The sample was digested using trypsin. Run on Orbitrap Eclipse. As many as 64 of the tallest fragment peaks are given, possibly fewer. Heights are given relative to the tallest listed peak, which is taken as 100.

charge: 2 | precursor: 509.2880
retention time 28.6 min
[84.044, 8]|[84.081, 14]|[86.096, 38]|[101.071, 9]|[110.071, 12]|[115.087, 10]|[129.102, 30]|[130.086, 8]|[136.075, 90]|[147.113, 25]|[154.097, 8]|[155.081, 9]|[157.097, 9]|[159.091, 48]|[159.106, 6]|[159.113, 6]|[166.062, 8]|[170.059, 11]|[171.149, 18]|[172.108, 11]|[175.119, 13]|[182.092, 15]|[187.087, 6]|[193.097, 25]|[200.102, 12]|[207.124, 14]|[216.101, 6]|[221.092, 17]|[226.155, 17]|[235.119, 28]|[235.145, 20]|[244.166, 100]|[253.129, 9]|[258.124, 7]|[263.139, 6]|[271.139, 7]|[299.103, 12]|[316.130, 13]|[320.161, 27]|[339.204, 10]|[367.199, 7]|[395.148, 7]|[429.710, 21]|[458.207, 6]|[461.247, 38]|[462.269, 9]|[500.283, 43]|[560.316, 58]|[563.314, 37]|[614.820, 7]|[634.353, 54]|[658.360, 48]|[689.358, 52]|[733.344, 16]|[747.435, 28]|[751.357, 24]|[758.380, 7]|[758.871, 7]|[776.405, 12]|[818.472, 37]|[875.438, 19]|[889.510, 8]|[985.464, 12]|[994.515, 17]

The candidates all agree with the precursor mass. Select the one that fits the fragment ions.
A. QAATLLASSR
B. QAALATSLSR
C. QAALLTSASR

Chosen: B (QAALATSLSR).

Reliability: 0.99
Ion assignments: Imm-Q-NH3 = 84.04; Imm-L/I = 86.10; a1 = 101.07; a2 = 172.11; y1 = 175.12; b2-H2O = 182.09; b2 = 200.10; b3-H2O = 253.13; b3 = 271.14; b4-NH3 = 367.20; y4 = 462.27; precursor-H2O++ = 500.28; y5 = 563.31; y6 = 634.35; y7 = 747.44; y8 = 818.47; y9 = 889.51